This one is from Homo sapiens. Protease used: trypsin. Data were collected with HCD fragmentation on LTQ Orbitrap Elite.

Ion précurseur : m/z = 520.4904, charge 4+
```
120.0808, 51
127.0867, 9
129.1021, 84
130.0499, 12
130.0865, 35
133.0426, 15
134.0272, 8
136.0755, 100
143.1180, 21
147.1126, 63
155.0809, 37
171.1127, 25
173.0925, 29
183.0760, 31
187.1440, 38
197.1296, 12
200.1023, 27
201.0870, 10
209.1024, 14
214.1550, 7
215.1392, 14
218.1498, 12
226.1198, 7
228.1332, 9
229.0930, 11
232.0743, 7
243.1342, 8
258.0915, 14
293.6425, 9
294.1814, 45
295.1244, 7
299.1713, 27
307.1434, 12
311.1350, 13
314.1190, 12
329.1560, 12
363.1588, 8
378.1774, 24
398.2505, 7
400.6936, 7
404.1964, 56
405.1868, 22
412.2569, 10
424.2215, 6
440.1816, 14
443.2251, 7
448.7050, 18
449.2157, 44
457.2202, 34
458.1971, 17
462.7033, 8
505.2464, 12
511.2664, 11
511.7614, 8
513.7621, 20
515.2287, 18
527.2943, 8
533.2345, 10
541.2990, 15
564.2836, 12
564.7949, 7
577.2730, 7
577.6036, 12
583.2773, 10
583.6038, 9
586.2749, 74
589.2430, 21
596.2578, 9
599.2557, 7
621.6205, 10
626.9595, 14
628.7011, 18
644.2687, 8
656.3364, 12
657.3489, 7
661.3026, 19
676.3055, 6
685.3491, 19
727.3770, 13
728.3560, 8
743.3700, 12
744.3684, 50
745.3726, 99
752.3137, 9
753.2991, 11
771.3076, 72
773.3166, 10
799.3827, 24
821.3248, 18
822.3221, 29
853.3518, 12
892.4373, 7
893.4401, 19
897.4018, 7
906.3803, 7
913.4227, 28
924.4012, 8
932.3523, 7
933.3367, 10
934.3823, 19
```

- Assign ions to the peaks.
  y1-H2O = 129.1021, y1-NH3 = 130.0865, immonium C(cam) = 133.0426, immonium Y = 136.0755, y1 = 147.1126, a2 = 173.0925, b2-H2O = 183.0760, b2 = 201.0870, y2 = 218.1498, y5(2+) = 293.6425, b3-H2O = 314.1190, internal-RGD = 329.1560, y3 = 378.1774, internal-TLNN = 443.2251, y8-NH3(2+) = 448.7050, y4 = 449.2157, y8(2+) = 457.2202, internal-ERGD = 458.1971, y9-NH3(2+) = 505.2464, y9(2+) = 513.7621, y10(2+) = 564.2836, y15(3+) = 583.2773, y5 = 586.2749, b5-H2O = 599.2557, y16(3+) = 626.9595, y6 = 685.3491, b7-H2O = 771.3076, y7 = 799.3827, y8 = 913.4227, b8-H2O = 934.3823

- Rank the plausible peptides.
  EAMERGDYTLNNVHAC[Carbamidomethyl]AK
Match probability: 99%